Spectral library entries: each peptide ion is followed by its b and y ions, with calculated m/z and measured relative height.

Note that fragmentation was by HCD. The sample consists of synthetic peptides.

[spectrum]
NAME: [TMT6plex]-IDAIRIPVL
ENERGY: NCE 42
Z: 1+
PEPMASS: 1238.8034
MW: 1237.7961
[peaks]
458.2812 (100) (b2)
529.3184 (65) (b3)
642.4024 (30) (b4)
343.2543 (18) (b1)
798.5035 (14) (b5)
328.2231 (6) (y3)
597.4083 (4) (y5)
231.1703 (3) (y2)
710.4923 (2) (y6)
896.5564 (1) (y8)
1107.7087 (1) (b8)

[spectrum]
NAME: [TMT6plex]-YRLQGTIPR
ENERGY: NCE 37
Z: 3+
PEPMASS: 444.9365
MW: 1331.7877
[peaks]
543.3250 (100) (y5)
474.7769 (90) (b6(2+))
175.1190 (82) (y1)
272.1717 (82) (y2)
531.3189 (51) (b7(2+))
275.1710 (31) (b2(2+))
671.3835 (29) (y6)
393.2336 (26) (b1)
784.4676 (26) (y7)
486.3035 (25) (y4)
385.2558 (22) (y3)
948.5464 (20) (b6)
662.4187 (15) (b3)
424.2530 (12) (b5(2+))
470.7880 (9) (y8(2+))
395.7423 (6) (b4(2+))
549.3347 (4) (b2)
136.5895 (3) (y2(2+))
331.7130 (3) (b3(2+))
1061.6305 (3) (b7)

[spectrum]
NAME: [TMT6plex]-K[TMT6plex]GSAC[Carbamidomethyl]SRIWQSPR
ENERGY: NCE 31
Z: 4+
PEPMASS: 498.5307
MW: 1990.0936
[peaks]
487.2623 (100) (y4)
573.9837 (92) (b11(3+))
544.9730 (62) (b10(3+))
673.3416 (60) (y5)
175.1190 (58) (y1)
402.5657 (55) (b7(3+))
272.1717 (50) (y2)
606.3346 (45) (b12(3+))
481.7783 (38) (b5(2+))
359.2037 (22) (y3)
674.3329 (22) (y11(2+))
702.8437 (22) (y12(2+))
786.4257 (22) (y6)
294.2177 (20) (b1(2+))
525.2943 (20) (b6(2+))
630.8170 (20) (y10(2+))
401.7630 (18) (b4(2+))
440.2604 (15) (b8(3+))
366.2444 (12) (b3(2+))
502.2868 (12) (b9(3+))
322.7284 (10) (b2(2+))

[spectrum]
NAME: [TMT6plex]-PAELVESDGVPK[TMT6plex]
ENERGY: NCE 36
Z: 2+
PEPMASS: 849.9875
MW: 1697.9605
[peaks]
473.3285 (100) (y2)
527.3027 (29) (b3)
629.4184 (22) (y4)
640.3867 (21) (b4)
739.4551 (14) (b5)
1070.5568 (13) (b8)
1127.5781 (12) (b9)
398.2601 (10) (b2)
868.4977 (10) (b6)
1226.6466 (10) (b10)
376.2757 (8) (y1)
831.4774 (6) (y6)
960.5200 (5) (y7)
1059.5884 (3) (y8)
572.3969 (2) (y3)
744.4453 (2) (y5)
955.5298 (2) (b7)
1172.6724 (2) (y9)

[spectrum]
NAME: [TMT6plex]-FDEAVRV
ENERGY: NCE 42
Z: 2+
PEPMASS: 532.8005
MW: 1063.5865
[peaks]
692.3453 (100) (b4)
621.3082 (91) (b3)
492.2656 (80) (b2)
474.2610 (63) (b6(2+))
573.3355 (50) (y5)
791.4137 (26) (b5)
444.2929 (24) (y4)
377.2386 (16) (b1)
274.1874 (14) (y2)
688.3624 (10) (y6)
118.0863 (5) (y1)
373.2558 (4) (y3)

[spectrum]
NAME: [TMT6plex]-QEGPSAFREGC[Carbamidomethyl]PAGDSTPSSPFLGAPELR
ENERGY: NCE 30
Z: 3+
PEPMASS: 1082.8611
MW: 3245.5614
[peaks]
894.9123 (100) (b15(2+))
1458.7587 (37) (y14)
1270.6790 (30) (y12)
988.9521 (28) (b17(2+))
1545.7317 (23) (b12)
288.2030 (21) (y2)
487.2714 (21) (b2)
1380.6559 (21) (y27(2+))
999.5622 (15) (y9)
1124.5105 (14) (b20(2+))
1367.1425 (13) (b25(2+))
1480.1901 (13) (b27(2+))
358.2288 (12) (b1)
938.4283 (10) (b16(2+))
1445.1772 (10) (y28(2+))
175.1190 (9) (y1)
642.3569 (8) (y6)
724.8431 (8) (b11(2+))
1303.1132 (8) (b23(2+))
1331.6239 (8) (b24(2+))
514.2984 (7) (y4)
1246.5712 (7) (b22(2+))
1303.6188 (7) (y25(2+))
544.2928 (6) (b3)
616.3171 (6) (b9(2+))
808.8881 (6) (b13(2+))
979.9675 (6) (y19(2+))
1352.1453 (6) (y26(2+))
1536.7322 (6) (b28(2+))
635.8431 (5) (y12(2+))
799.4147 (5) (b6)
837.3988 (5) (b14(2+))
1371.7267 (5) (y13)
551.7958 (4) (b8(2+))
755.4410 (4) (y7)
899.9521 (4) (y18(2+))
1086.5942 (4) (y10)
585.3355 (3) (y5)
946.4832 (3) (b7)
1173.6262 (3) (y11)
1224.5842 (3) (y23(2+))
500.2847 (2) (y9(2+))
728.3776 (2) (b5)
1151.0500 (2) (y22(2+))
1260.1028 (2) (y24(2+))
1448.6790 (2) (b11)
1798.8970 (2) (y18)
644.8278 (1) (b10(2+))
686.3670 (1) (y13(2+))
902.5094 (1) (y8)
1008.4782 (1) (y20(2+))

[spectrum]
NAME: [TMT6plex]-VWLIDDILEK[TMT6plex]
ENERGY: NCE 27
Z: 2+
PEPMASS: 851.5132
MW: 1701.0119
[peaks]
329.2386 (100) (b1)
1373.7878 (80) (y9)
846.5134 (71) (y5)
856.5130 (70) (b5)
731.4865 (69) (y4)
971.5400 (69) (b6)
628.4020 (56) (b3)
376.2757 (55) (y1)
961.5403 (50) (y6)
741.4861 (47) (b4)
1074.6244 (47) (y7)
515.3179 (41) (b2)
618.4024 (32) (y3)
1187.7085 (31) (y8)
1326.7506 (31) (b9)
505.3183 (29) (y2)
1084.6240 (21) (b7)
1197.7081 (19) (b8)
687.3975 (7) (y9(2+))